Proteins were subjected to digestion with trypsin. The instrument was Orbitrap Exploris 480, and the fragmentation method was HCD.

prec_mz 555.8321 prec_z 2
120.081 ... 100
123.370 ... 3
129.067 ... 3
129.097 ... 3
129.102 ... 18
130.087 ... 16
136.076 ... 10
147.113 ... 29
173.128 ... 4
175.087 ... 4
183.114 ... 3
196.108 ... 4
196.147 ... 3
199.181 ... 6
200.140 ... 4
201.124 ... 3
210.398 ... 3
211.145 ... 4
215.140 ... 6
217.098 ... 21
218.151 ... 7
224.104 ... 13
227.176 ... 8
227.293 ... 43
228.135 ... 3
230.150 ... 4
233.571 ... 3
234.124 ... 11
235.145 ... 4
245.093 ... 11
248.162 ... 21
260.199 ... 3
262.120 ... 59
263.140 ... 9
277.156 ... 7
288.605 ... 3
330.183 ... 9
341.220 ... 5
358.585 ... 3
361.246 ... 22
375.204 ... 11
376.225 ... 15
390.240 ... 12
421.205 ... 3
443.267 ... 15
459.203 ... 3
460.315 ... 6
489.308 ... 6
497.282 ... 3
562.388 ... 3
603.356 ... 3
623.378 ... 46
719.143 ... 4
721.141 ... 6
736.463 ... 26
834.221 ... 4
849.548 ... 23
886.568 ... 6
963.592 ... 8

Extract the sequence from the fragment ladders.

Neutral precursor mass: 1109.650 Da, from m/z 555.8321 at charge 2+.

y series, C-terminal end first, starting from the mass of water plus a proton (19.018):
y1 147.113: +128.095 = K
y2 248.162: +101.049 = T
y3 361.246: +113.084 = L/I
y4 460.315: +99.069 = V
y5 623.378: +163.063 = Y
y6 736.463: +113.085 = L/I
y7 849.548: +113.085 = L/I
y8 963.592: +114.044 = N
Step from the final y ion to the whole peptide (MH+): 147.06 = F

Stepping through the b ions from the N-terminus, beginning from a proton (1.007):
b2 262.120: +261.113 = a gap (could be F + N, in either order)
b3 375.204: +113.084 = L/I

The spectrum is assigned to FNLIYVITK, calculated mass 1109.648 Da. Caveat: nothing in these steps tells L from I.

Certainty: very high
Annotated peaks:
m/z 120.081: imm. F
m/z 129.102: y1-H2O
m/z 130.087: y1-NH3
m/z 136.076: imm. Y
m/z 147.113: y1
m/z 199.181: int LI-CO
m/z 200.140: int NL-CO
m/z 215.140: int IT
m/z 227.176: int LI
m/z 228.135: int NL
m/z 230.150: y2-H2O
m/z 234.124: a2
m/z 235.145: int YV-CO
m/z 245.093: b2-NH3
m/z 248.162: y2
m/z 262.120: b2
m/z 263.140: int YV
m/z 277.156: int IY
m/z 341.220: int NLI
m/z 361.246: y3
m/z 375.204: b3
m/z 376.225: int IYV
m/z 390.240: int LIY
m/z 460.315: y4
m/z 489.308: int LIYV
m/z 623.378: y5
m/z 736.463: y6
m/z 849.548: y7
m/z 963.592: y8